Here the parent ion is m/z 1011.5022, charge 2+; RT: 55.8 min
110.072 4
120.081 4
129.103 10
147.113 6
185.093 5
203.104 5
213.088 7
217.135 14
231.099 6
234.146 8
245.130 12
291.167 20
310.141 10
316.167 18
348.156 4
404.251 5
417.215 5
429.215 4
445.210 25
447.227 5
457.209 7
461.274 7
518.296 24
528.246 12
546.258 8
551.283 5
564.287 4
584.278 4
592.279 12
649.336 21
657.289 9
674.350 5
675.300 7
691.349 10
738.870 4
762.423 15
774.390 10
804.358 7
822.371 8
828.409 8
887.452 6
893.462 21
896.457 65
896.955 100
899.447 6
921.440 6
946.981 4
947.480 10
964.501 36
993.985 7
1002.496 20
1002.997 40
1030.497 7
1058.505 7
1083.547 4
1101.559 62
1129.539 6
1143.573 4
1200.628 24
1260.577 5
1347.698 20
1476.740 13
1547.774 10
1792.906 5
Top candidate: ETPFAEFVHAMLMGGLGSK (99%)
Chemical formula: C91H140N22O26S2; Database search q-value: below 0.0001; From protein: Small ribosomal subunit protein eS1 (rps3ae, Q6LZG0); Protein positions: 157-175; Order taken from the database: P3-F4
Interpreted peaks: H immonium 110.072, F immonium 120.081, y1-H2O 129.103, y1 147.113, a2 203.104, b2-H2O 213.088, internal PF-CO 217.135, b2 231.099, y2 234.146, internal PF 245.130, y3 291.167, b3-H2O 310.141, internal PFA 316.167, internal FAE 348.156, y4 404.251, internal TPFA 417.215, internal PFAE 445.210, internal AEFV 447.227, b4-H2O 457.209, y5 461.274, y6 518.296, b5-H2O 528.246, b5 546.258, y11²⁺ 551.283, internal PFAEF 592.279, y7 649.336, b6-H2O 657.289, y13²⁺ 674.350, b6 675.300, internal PFAEFV 691.349, y14²⁺ 738.870, y8 762.423, y15²⁺ 774.390, b7-H2O 804.358, b7 822.371, y17-H2O²⁺ 887.452, y9 893.462, y17²⁺ 896.457, y17²⁺ iso1 896.955, b8 921.440, y18²⁺ 946.981, y10-NH3 947.480, y10 964.501, p-H2O²⁺ 1002.496, p-H2O²⁺ iso1 1002.997, a9 1030.497, b9 1058.505, y11-H2O 1083.547, y11 1101.559, b10 1129.539, y12 1200.628, b11 1260.577, y13 1347.698, y14 1476.740, y15 1547.774

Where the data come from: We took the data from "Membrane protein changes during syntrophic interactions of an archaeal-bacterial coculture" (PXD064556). Species listed for the study: Nitratidesulfovibrio vulgaris str. Hildenborough and Methanococcus maripaludis S2. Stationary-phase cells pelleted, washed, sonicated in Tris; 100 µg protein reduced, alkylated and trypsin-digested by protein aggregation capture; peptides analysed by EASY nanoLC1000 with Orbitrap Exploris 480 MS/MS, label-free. The sample: material: whole cells; medium: CCMA medium, anaerobic, 37 °C; time: stationary phase. Protease used: trypsin. The mass spectrometer used was Orbitrap Exploris 480, with HCD as the fragmentation method.